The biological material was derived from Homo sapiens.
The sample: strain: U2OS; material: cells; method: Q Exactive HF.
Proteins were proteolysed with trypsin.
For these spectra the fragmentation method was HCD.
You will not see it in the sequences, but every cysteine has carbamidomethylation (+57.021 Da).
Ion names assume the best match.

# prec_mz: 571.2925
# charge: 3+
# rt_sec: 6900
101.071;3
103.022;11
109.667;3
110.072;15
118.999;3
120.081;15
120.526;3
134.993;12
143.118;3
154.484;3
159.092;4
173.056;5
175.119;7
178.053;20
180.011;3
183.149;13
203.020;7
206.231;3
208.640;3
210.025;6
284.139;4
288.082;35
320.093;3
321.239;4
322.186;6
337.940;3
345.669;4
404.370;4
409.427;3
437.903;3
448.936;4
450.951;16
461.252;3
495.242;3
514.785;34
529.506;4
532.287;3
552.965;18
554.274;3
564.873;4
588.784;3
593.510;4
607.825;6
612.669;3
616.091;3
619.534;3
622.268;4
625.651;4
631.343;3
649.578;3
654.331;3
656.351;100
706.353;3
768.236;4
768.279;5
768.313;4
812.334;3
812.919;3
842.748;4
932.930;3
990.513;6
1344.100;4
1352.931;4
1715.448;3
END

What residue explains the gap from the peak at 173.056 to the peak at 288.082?
The gap is 115.026, which matches aspartate (D), residue mass 115.027.

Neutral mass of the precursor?
Evaluating 3 × (m/z − 1.00728) gives 1710.856 Da.

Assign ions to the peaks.
y1 175.119; y2 322.186; y8++ 514.785; y9++ 607.825; y10++ 656.351; b2 173.056; b3 288.082; internal-PW 284.139; immonium F 120.081; immonium W 159.092

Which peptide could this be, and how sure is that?
N(deam)GDLPWPPLRNEFR
Assignment confidence: very high

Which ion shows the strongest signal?
m/z 656.351 is due to y10++, that is, the last 10 residues (PWPPLRNEFR), charge 2+.

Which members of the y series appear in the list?
y1, y2, y8, y9 and y10.

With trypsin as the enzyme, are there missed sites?
Cleavage did not occur after R10; the total is 1.

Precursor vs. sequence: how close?
Error +4.6 ppm vs. calculated m/z 571.2899.